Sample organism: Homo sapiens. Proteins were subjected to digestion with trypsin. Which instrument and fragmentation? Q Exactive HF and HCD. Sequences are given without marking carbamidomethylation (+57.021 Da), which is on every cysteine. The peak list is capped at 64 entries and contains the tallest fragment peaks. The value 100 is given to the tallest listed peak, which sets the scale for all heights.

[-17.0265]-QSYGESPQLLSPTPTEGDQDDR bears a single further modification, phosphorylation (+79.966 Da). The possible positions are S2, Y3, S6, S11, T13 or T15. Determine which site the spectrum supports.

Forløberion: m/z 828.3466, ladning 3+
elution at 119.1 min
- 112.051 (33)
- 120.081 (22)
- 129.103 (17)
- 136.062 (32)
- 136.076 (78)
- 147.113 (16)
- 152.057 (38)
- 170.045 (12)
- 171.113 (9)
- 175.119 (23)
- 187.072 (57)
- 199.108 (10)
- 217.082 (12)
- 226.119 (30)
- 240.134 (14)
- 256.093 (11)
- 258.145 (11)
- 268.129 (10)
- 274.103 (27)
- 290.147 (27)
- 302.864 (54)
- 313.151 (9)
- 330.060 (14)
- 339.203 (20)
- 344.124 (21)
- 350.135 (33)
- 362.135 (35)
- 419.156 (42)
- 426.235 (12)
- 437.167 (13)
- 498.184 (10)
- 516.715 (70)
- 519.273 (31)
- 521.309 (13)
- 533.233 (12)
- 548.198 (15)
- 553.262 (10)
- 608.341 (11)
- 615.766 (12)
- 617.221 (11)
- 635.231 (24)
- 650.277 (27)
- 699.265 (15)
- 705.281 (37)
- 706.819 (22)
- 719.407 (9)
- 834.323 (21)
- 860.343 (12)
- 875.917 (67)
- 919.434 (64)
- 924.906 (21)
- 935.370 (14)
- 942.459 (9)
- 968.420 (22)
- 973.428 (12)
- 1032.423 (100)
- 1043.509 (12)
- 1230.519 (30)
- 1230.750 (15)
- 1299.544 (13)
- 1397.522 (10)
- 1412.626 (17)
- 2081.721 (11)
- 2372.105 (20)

Position of the modification: S11. Written out: [-17.0265]-QSYGESPQLLS[+79.9663]PTPTEGDQDDR. Localization to S11 is in line with y11++ at 615.766 and y11 at 1230.519; localization to T13 is not. Supporting ion data: y9++ at 516.715, y9 at 1032.423 and y11 at 1230.519. Fit: S11, not T15. Compatible with b6 at 635.231, y12++ at 699.265 and y16++ at 924.906: S11. Not compatible: S6.

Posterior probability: 99%
Matched peaks: 175.119 y1, 290.147 y2, 533.233 y4, 705.281 y6, 834.323 y7, 935.370 y8, 1032.423 y9, 516.715 y9++, 1230.519 y11, 615.766 y11++, 1397.522 y12, 699.265 y12++, 924.906 y16++, 968.420 y17++, 362.135 b3, 419.156 b4, 548.198 b5, 635.231 b6, 860.343 b8, 973.428 b9, 1299.544 y12-H3PO4, 650.277 y12-H3PO4++, 1412.626 y13-H3PO4, 706.819 y13-H3PO4++, 875.917 y16-H3PO4++, 919.434 y17-H3PO4++, 344.124 b3-H2O, 617.221 b6-H2O, 171.113 int(PT-CO), 187.072 int(GE), 199.108 int(PT), 217.082 int(ES), 226.119 int(PQ), 256.093 int(GES-H2O), 274.103 int(GES), 313.151 int(SPQ), 339.203 int(PQL), 350.135 int(YGE), 426.235 int(SPQL), 437.167 int(SYGE), 136.076 imm(Y)